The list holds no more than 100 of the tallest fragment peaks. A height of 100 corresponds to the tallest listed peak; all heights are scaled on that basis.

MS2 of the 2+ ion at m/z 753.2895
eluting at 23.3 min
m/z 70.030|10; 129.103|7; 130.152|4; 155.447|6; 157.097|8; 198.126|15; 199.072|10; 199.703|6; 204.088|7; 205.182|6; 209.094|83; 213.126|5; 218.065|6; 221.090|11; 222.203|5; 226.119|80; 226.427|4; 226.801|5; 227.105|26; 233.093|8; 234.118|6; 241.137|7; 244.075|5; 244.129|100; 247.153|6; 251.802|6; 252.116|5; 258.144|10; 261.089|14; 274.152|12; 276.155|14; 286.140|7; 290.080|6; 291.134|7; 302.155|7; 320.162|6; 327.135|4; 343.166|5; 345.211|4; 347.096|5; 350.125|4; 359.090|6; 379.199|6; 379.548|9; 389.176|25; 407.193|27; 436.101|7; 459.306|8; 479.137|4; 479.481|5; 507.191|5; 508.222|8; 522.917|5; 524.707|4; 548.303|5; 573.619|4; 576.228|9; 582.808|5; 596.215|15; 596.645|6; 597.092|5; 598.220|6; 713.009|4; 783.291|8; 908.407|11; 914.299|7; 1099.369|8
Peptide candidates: {"DKYGEMADC(+57.02)C(+57.02)EK": "probable, 90%"}
Mods: carbamidomethylation on C9 and carbamidomethylation on C10
Molecular formula: C59H92N16O24S3
Calculated mass: 1504.5633 Da
Precursor mass error: +0.8 ppm
Bonds covered: 4 of 11
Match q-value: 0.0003
Source protein: Albumin (ALB, P49064)
Protein positions: 106-117
Taxon: Felis catus
Measured neutral mass: 1504.564 Da
Residues whose order the peaks leave open: D1-K2, G4-D8, E11-K12
Explained peaks: 129.103 y1-H2O, 221.090 YG internal, 226.119 b2-H2O, 227.105 b2-NH3, 233.093 EM-CO internal, 244.129 b2, 258.144 y2-H2O, 261.089 EM internal, 276.155 y2, 290.080 C(+57.02)E internal, 379.199 a3, 389.176 b3-H2O, 407.193 b3, 576.228 b5-NH3, 596.215 y4, 1099.369 y9

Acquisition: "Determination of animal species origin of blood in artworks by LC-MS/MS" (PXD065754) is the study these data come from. Sample details: extract: tryptic peptide digest. The protease used was trypsin. MS instrument: timsTOF HT.